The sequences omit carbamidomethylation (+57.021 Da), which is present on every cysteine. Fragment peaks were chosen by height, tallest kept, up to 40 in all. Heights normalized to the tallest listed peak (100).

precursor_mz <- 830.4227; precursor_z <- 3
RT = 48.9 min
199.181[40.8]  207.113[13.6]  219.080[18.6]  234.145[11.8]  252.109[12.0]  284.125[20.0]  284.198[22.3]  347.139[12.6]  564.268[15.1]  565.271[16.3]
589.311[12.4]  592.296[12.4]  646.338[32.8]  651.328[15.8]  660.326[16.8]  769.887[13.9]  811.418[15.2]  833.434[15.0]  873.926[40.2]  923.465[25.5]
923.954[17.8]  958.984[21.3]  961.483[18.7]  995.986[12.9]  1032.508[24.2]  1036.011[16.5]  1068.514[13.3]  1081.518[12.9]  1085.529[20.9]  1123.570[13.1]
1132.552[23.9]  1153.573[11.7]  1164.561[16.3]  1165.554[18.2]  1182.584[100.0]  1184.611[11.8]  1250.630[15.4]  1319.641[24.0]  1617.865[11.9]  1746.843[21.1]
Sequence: IIGAAM(+15.99)AVGADAIHPGFGFLSENSK (strong, 90%)
Calculated mass: 2488.2420 Da; Error: +1.7 ppm; Explained intensity: 61%; Backbone bonds with an ion: 11 of 24; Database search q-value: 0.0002; Protein: Biotin carboxylase (accC, B0MI45); Taxon: Anaerostipes caccae; Measured neutral mass: 2488.246 Da; Order not shown by the fragments: I1-G3, G9-I13, G16-G18, F19-L20, S21-N23, S24-K25
Peak labels:
199.181  a2
219.080  int. AM(+15.99)
234.145  y2
284.198  b3
347.139  int. GAAM(+15.99)
564.268  y5
651.328  y12-H2O^2+
660.326  y12^2+
833.434  b18^2+
873.926  y17^2+
923.465  y18^2+
958.984  y19^2+
1032.508  y20^2+
1068.514  y10-NH3
1085.529  y10
1164.561  y11-H2O
1165.554  y11-NH3
1182.584  y11
1319.641  y12
1746.843  y17

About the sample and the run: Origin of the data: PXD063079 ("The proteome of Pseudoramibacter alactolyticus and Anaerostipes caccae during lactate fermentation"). Organisms in this study: Anaerostipes caccae and Pseudoramibacter alactolyticus. Experimental condition: material: cells; time: mid-exponential phase. Proteins were subjected to digestion with trypsin. Acquisition: HCD on Q Exactive.